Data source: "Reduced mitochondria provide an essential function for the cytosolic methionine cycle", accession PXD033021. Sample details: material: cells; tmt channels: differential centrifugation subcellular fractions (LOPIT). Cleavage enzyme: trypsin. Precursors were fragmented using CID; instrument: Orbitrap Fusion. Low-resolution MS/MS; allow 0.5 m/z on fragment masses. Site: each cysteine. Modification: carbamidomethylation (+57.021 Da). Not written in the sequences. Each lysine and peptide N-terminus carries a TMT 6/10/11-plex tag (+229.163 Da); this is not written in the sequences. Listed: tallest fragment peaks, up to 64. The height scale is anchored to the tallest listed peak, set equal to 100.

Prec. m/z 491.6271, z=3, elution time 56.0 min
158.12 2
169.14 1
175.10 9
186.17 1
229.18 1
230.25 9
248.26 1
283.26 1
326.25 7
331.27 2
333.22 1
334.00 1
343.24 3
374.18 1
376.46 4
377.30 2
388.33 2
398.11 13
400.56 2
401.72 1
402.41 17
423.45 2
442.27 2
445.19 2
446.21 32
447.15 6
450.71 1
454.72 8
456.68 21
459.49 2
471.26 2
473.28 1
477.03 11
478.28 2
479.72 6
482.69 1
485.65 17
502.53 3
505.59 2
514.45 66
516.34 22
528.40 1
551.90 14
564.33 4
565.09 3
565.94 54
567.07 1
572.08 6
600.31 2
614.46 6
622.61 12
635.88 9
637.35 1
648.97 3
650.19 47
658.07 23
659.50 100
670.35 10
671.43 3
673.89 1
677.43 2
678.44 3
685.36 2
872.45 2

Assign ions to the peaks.
ion	m/z
y1 +R	175.10
y3 +PA	343.24
y6 +PMV	670.35
y7^2+ +K	514.45
y8^2+ +D	572.08
b2 +TD	446.21
b3^2+ +K	402.41
b5^2+ +PM	516.34
b6^2+ +V	565.94
b7^2+ +P	614.46
b8^2+ +A	650.19
y3-NH3	326.25
precursor-H2O^3+	485.65
b2 isotope	447.15
y6 isotope	671.43

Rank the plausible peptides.
1. TDKPMVPAR, almost certain, 99%

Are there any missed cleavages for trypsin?
None present.

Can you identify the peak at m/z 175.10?
m/z 175.10 = y1; the last residue (R), charge 1+.

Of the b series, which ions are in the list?
b2, b3, b5, b6, b7 and b8.

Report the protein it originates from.
6-deoxyerythronolide-B synthase EryA1 (PAPYR_2110, A0ABQ8UUU9), residues 4033 to 4041.